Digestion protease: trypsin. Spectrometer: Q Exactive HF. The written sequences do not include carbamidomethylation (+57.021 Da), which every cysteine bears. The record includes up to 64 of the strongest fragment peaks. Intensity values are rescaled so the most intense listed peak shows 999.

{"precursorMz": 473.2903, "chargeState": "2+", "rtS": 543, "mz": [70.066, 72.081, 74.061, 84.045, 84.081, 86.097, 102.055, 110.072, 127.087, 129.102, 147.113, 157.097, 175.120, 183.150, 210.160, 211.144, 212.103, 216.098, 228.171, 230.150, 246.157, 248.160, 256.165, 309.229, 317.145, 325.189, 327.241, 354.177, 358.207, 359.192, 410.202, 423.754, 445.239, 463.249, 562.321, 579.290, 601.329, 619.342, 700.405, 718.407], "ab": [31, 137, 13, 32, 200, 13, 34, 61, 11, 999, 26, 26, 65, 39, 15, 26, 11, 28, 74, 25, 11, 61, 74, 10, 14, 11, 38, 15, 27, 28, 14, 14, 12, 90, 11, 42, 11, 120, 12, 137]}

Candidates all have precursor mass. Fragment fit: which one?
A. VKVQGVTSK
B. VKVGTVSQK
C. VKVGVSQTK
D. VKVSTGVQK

(C)
The counts of b and y ions that match are 6 for A, 7 for B, 9 for C and 6 for D.

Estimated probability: 99%
Assigned peaks:
m/z 72.081: imm V
m/z 74.061: imm T
m/z 84.045: imm Q-NH3
m/z 84.081: imm K-NH3
m/z 129.102: y1-H2O
m/z 147.113: y1
m/z 210.160: b2-H2O
m/z 211.144: b2-NH3
m/z 228.171: b2
m/z 230.150: y2-H2O
m/z 248.160: y2
m/z 256.165: VGV internal
m/z 309.229: b3-H2O
m/z 317.145: SQT internal
m/z 327.241: b3
m/z 358.207: y3-H2O
m/z 359.192: y3-NH3
m/z 423.754: y8²⁺
m/z 445.239: y4-H2O
m/z 463.249: y4
m/z 562.321: y5
m/z 601.329: y6-H2O
m/z 619.342: y6
m/z 700.405: y7-H2O
m/z 718.407: y7